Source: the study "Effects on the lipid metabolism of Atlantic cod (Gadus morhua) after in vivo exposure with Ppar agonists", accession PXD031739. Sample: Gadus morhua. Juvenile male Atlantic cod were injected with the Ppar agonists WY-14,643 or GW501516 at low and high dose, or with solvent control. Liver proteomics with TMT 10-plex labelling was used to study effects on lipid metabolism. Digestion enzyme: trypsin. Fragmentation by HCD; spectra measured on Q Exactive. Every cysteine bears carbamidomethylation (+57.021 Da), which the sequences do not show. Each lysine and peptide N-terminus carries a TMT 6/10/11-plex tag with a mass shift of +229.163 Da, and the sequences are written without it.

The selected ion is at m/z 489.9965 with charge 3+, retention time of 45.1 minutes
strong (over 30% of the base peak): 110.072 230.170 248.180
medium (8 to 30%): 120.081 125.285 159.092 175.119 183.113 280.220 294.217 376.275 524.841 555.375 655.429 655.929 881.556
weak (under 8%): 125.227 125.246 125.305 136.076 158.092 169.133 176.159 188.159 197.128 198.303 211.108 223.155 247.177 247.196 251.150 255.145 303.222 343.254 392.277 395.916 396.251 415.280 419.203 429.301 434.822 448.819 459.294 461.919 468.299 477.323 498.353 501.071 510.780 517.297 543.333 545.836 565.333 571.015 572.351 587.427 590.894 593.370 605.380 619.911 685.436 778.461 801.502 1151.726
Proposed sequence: KPVLVNALR
Confidence: 0.99
Intensity explained: 28%
From protein: Myeloid-specific peroxidase (LOC115542730, A0A8C5F5J6)
Species: Gadus morhua
Observed mass: 1466.968 Da
Order not shown by the fragments: P2-V3
Peak labels: {"175.119": "y1", "572.351": "y5", "685.436": "y6", "881.556": "y8", "587.427": "b1", "294.217": "b1 2+", "392.277": "b3 2+", "448.819": "b4 2+", "498.353": "b5 2+", "555.375": "b6 2+", "590.894": "b7 2+", "158.092": "y1-NH3", "230.170": "cleaved tag"}